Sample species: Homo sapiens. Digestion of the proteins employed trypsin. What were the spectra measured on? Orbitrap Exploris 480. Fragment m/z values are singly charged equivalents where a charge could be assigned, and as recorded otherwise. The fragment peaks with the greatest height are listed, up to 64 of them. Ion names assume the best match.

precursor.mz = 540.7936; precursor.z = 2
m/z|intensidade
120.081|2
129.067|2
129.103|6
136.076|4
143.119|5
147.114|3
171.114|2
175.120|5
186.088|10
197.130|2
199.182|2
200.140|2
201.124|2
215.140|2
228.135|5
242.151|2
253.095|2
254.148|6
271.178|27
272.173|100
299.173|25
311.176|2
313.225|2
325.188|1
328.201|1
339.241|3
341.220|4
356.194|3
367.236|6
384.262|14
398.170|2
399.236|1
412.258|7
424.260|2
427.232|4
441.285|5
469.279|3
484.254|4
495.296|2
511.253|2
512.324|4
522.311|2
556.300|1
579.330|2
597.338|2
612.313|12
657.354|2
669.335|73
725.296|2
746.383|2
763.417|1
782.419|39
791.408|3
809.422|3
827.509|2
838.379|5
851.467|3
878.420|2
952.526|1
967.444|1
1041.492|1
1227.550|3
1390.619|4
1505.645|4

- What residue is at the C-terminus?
  Arginine (R).

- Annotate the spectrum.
  175.120,y1 +R
272.173,y2 +P
484.254,y4 +PD
612.313,y6 +AG
669.335,y7 +G
782.419,y8 +L
952.526,y10 +GL
129.067,b2 +AG
186.088,b3 +G
299.173,b4 +L
412.258,b5 +L
469.279,b6 +G
597.338,b8 +AG
809.422,b10 +PD
522.311,b7-H2O
579.330,b8-H2O
791.408,b10-H2O
271.178,a4
384.262,a5
441.285,a6
143.119,internal GL-CO
171.114,internal GL
228.135,internal GGL
242.151,internal LGA
341.220,internal GGLL

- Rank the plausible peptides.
  AGGLLGAGPDPR, probability 0.99

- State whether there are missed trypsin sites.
  It has none.